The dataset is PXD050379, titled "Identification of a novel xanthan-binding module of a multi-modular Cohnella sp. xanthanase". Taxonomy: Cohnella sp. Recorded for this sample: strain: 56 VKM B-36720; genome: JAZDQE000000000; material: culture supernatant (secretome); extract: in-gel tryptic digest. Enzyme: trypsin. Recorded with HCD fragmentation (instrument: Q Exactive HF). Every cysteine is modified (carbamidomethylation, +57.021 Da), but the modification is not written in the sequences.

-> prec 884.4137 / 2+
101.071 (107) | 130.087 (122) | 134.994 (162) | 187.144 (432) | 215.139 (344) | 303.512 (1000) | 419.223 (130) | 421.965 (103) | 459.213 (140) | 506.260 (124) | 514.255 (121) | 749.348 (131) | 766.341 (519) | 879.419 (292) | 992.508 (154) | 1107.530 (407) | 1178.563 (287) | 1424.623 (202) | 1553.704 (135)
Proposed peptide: TLEDMADLIMETTER - very strong, 99%
Bond coverage: 9 of 14 | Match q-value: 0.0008 | Order taken from the database: T1-L2, M10-E11, T12-R15
Peak assignments:
766.34 → y6
187.14 → a2
1107.53 → y9
215.14 → b2
879.42 → y7
1178.56 → y10
1424.62 → y12
992.51 → y8
459.21 → b4
1553.70 → y13
506.26 → y4